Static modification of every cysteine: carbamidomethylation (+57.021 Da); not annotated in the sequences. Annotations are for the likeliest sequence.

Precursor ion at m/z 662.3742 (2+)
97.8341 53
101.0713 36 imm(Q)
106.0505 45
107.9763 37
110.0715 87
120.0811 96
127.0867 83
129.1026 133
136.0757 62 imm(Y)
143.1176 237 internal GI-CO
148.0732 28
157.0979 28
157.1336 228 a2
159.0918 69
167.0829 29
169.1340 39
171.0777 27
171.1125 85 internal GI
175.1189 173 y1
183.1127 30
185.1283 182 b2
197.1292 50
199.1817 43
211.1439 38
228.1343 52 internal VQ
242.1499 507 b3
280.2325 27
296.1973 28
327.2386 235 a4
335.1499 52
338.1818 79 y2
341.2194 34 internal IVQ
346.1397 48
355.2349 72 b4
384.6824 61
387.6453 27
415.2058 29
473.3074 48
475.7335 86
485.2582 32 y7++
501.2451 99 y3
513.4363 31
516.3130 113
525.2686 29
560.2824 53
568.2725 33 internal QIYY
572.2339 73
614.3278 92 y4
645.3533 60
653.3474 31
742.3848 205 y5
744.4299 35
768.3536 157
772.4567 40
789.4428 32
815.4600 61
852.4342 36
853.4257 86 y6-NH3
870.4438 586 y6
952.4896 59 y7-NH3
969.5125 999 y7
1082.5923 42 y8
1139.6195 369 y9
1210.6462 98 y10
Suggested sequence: LAGIVQQIYYR (confidence 99%)
Calculated monoisotopic mass: 1322.7347 Da | Intensity explained: 69% | Backbone bonds with an ion: 10 of 10 | Residues whose order the peaks leave open: none

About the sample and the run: Taxon: Pseudomonas aeruginosa BWHPSA046. Conditions of this sample: strain: PAO1; material: total cell lysate; extract: streptavidin enrichment of desthiobiotin-clicked proteins. For digestion, trypsin was used. MS/MS acquired on Q Exactive Plus. Processing: isotope clusters collapsed and converted to charge 1; other peaks left as measured.